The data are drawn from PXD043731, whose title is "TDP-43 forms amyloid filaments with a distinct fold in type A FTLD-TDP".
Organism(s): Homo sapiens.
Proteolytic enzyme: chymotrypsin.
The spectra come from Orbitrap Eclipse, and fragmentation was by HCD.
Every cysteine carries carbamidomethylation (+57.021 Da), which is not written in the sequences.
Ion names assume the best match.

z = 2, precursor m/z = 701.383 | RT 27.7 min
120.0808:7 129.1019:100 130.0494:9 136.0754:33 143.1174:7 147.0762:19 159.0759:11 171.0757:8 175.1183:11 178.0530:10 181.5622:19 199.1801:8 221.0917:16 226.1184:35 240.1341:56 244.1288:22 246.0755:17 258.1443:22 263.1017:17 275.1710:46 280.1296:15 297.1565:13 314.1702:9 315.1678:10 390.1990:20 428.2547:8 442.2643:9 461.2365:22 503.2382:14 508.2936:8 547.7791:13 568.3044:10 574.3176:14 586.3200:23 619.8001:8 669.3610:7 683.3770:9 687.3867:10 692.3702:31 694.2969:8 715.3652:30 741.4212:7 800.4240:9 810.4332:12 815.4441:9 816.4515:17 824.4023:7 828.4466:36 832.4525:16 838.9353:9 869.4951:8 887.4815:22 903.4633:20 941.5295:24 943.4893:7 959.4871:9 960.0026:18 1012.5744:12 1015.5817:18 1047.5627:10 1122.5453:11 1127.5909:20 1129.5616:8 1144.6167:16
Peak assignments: 147.0762 (y1 +Q), 275.1710 (y2 +K), 390.1990 (y3 +D), 461.2365 (y4 +A), 574.3176 (y5 +I), 816.4515 (y7 +EI), 887.4815 (y8 +A), 1015.5817 (y9 +K), 508.2936 (y9++), 1144.6167 (y10 +E), 159.0759 (b2 +GT), 258.1443 (b3 +V), 586.3200 (b6 +EKA), 715.3652 (b7 +E), 828.4466 (b8 +I), 941.5295 (b9 +I), 1012.5744 (b10 +A), 1127.5909 (b11 +D), 130.0494 (y1-NH3), 240.1341 (b3-H2O), 568.3044 (b6-H2O), 810.4332 (b8-H2O), 692.3702 (p-H2O++), 244.1288 (DK internal), 314.1702 (AEI internal), 315.1678 (ADK internal), 442.2643 (KAEI internal)
Putative peptide: GTVEKAEIIADKQ (prob. 0.99)
Mods: none; Explained intensity: 50%; Source protein: Heterogeneous nuclear ribonucleoprotein A0 (HNRNPA0, Q13151); Species: Homo sapiens; Observed mass: 1400.751 Da; Peptide ends: one end was not made by the enzyme; Stretches of unproven order: G1-T2